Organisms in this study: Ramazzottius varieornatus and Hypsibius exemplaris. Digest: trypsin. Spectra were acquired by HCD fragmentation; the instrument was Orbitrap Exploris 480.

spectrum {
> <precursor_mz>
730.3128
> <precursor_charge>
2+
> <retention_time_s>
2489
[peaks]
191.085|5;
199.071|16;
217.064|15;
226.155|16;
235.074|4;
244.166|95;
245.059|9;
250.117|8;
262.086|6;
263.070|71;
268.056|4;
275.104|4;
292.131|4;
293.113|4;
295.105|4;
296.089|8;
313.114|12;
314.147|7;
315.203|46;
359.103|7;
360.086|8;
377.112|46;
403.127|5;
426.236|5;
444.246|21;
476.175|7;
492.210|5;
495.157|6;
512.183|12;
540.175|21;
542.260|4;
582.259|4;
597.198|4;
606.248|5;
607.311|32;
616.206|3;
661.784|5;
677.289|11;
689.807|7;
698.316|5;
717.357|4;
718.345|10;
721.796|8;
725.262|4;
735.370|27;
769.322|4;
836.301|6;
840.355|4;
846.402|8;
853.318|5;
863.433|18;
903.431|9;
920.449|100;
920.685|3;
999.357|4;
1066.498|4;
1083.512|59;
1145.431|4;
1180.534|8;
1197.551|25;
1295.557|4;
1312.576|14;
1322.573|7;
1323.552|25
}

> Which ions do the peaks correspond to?
199.071,b2-CH4SO
226.155,y2-H2O
235.074,a2
244.166,y2
245.059,b2-H2O
263.070,b2
275.104,internal YE-H2O
292.131,internal QY
293.113,internal YE
313.114,b3-CH4SO
314.147,internal GQQ
315.203,y3
359.103,b3-H2O
360.086,b3-NH3
377.112,b3
426.236,y4-H2O
444.246,y4
476.175,b4-CH4SO
492.210,internal QYEA
512.183,a4
540.175,b4
542.260,y9^2
597.198,b5
607.311,y5
698.316,precursor-CH4SO^2
717.357,y6-H2O
718.345,y6-NH3
721.796,precursor-NH3^2
725.262,b6
735.370,y6
836.301,b7-NH3
846.402,y7-NH3
853.318,b7
863.433,y7
903.431,y8-NH3
920.449,y8
999.357,b8-NH3
1066.498,y9-NH3
1083.512,y9
1145.431,b9
1180.534,y10-NH3
1197.551,y10
1295.557,y11-NH3
1312.576,y11

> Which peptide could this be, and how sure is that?
  M[+15.9949]DNYGQQYEAPK (99%)

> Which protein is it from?
Uncharacterized protein (RvY_17139-4, A0A1D1W1J5, Ramazzottius varieornatus), residues 177 to 188.